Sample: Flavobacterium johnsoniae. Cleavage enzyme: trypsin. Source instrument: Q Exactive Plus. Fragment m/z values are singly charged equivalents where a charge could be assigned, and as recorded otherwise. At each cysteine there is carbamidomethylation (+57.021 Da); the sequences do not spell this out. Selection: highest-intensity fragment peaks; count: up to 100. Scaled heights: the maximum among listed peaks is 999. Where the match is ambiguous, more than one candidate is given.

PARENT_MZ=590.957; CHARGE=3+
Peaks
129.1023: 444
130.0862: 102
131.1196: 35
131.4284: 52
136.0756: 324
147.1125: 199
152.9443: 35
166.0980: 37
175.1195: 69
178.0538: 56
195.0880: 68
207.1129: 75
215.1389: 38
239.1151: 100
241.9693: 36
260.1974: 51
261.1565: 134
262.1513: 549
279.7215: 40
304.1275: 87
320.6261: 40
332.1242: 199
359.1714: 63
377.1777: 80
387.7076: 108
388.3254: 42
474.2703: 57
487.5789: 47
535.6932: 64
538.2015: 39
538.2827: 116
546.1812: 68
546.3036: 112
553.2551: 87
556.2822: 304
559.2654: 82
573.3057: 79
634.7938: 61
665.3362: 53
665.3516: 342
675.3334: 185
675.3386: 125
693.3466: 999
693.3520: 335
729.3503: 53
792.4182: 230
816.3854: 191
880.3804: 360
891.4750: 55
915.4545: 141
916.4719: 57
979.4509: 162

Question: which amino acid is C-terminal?
Residue: lysine (K).

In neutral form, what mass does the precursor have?
That works out to 1769.849 Da: (m/z − 1.00728) × 3.

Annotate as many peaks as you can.
b6 at 693.3466, y1-H2O at 129.1023, y8 at 880.3804, a6 at 665.3516, b5 at 556.2822, b7 at 792.4182, y1 at 147.1125, y8-CH4SO at 816.3854, y9 at 979.4509, y9-CH4SO at 915.4545, y2 at 261.1565, b6-H2O at 675.3386, b5-H2O at 538.2827, b7-H2O^2+ at 387.7076, y1-NH3 at 130.0862, b2 at 239.1151, int(GH) at 195.0880, y4 at 474.2703, b8 at 891.4750, y7-CH4SO at 729.3503, int(TI) at 215.1389

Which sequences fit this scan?
HTIFGHVVSGM[Oxidation]DNVNK
Confidence: 99%

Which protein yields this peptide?
peptidylprolyl isomerase (ppiB, Q8KRN2), residues 165 to 180 (other genes whose proteins hold it: 1).

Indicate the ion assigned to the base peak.
m/z 693.3466: b6, the first 6 residues (HTIFGH), charge 1+.